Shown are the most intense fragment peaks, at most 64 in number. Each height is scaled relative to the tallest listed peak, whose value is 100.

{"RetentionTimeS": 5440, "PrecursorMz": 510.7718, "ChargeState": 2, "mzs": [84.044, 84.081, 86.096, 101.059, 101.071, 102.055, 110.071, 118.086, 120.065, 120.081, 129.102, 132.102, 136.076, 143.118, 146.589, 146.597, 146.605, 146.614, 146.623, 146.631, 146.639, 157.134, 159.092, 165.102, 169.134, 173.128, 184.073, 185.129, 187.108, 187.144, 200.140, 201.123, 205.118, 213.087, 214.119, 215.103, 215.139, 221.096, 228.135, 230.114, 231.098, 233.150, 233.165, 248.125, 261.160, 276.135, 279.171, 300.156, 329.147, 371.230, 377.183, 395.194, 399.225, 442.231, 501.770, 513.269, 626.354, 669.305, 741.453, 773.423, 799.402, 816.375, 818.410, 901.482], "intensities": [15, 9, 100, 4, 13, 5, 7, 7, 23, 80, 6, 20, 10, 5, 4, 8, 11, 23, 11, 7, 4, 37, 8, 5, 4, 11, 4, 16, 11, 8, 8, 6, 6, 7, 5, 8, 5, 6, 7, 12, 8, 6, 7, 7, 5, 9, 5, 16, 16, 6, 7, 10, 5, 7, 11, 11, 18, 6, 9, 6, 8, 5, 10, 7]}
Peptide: ALDVNIFQT
Certainty: firm
PTMs: none; Molecular formula: C46H73N11O15; Precursor error: +0.3 ppm; Bonds covered: 7 of 8; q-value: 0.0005; Neutral mass: 1019.529 Da; Order not fixed by the main ion series: A1-L2
Peak labels:
  84.044 Q-NH3 immonium
  86.096 L/I immonium
  101.071 Q immonium
  102.055 y1-H2O
  120.065 y1
  120.081 F immonium
  157.134 a2
  185.129 b2
  187.108 DV-CO internal
  200.140 NI-CO internal
  214.119 VN internal
  215.103 DV internal
  228.135 NI internal
  230.114 y2-H2O
  231.098 y2-NH3
  233.165 IF-CO internal
  248.125 y2
  261.160 IF internal
  276.135 FQ internal
  300.156 b3
  329.147 DVN internal
  371.230 a4
  377.183 y3-H2O
  395.194 y3
  399.225 b4
  442.231 LDVN internal
  501.770 parent-H2O(2+)
  513.269 b5
  626.354 b6
  773.423 b7
  818.410 y7-H2O
  901.482 b8

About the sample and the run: Species: Homo sapiens. No enzymatic digestion preceded the measurement of these peptides. These are HCD spectra acquired on Orbitrap Fusion.